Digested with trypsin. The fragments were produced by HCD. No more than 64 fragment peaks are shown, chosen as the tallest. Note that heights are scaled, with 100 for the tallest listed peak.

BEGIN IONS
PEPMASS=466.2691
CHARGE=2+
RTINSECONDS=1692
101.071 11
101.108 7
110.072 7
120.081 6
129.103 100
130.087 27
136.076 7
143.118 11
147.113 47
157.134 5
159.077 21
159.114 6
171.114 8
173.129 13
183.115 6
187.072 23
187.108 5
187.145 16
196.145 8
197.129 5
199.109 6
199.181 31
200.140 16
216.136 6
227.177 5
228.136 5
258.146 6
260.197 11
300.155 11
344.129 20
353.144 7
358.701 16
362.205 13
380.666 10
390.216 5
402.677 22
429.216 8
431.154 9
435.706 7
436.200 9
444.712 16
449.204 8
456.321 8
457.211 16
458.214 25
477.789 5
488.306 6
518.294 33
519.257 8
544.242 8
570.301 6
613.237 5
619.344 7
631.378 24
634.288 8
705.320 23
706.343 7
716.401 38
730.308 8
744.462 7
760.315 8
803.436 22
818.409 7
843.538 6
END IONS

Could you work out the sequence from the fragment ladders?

Given a precursor m/z of 466.2691 and a charge of 2+, the neutral mass equals 930.524 Da.

The y ladder begins at 19.018 (water plus a proton) and is read from the C-terminus:
y1 147.113: +128.095 = K
y2 260.197: +113.084 = L/I
y4 488.306: +228.109 = a gap that fits D + L/I, or E + V, or M + P (order open)
y5 619.344: +131.038 = M
y6 716.401: +97.057 = P
y7 803.436: +87.035 = S
Step from the last y ion to MH+: 128.09 = K

These steps get as far as KSPM[gap 228.109]LK, leaving the gaps open. Read L as L or I.

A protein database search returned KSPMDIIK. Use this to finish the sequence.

228.109 Da is DI, whose residues add up to 228.111.
Peptide mass: 930.521 Da (calculated).

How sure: 0.99
Annotation:
101.108	a1
129.103	y1-H2O
130.087	y1-NH3
147.113	y1
199.109	b2-NH3
216.136	b2
260.197	y2
344.129	PMD internal
358.701	y6++
457.211	PMDI internal
488.306	y4
619.344	y5
716.401	y6
803.436	y7
Probably mixed in: DALLGVSQK, 2+, precursor 465.77. Ions: b2 187.072, b3 300.155, y3 362.205, y5 518.294, y6 631.378, y7 744.462